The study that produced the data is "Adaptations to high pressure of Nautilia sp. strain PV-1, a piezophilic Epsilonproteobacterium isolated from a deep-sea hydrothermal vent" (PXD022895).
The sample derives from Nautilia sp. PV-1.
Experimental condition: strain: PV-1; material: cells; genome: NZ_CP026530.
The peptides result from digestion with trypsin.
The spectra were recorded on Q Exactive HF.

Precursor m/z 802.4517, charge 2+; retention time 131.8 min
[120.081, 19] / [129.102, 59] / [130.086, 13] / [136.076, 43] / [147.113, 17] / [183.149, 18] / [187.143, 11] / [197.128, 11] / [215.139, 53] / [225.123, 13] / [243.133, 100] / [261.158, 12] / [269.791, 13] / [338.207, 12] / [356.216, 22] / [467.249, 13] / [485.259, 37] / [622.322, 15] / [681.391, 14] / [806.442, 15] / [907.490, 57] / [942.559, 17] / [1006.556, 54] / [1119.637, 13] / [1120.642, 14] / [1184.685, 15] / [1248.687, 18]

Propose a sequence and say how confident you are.
ELIEIVTAIEAM[+15.9949]KK
Probability: 99%

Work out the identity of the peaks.
y(1)-H2O (129.102), y(1)-NH3 (130.086), y(1) (147.113), a(2) (215.139), b(2)-H2O (225.123), b(2) (243.133), b(3)-H2O (338.207), b(3) (356.216), b(4)-H2O (467.249), b(4) (485.259), y(5) (622.322), y(12)^2 (681.391), y(7) (806.442), y(8) (907.490), y(9)-CH4SO (942.559), y(9) (1006.556), y(10) (1119.637), y(10) M+1 (1120.642), y(11)-CH4SO (1184.685), y(11) (1248.687)

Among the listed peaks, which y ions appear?
y1, y5, y7, y8, y9, y10, y11 and y12.

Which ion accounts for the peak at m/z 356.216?
The ion b(3) accounts for m/z 356.216: the first 3 residues (ELI), charge 1+.

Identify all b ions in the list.
b2, b3 and b4.

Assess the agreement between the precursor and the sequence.
The computed m/z is 802.4524; the error is therefore -0.9 ppm.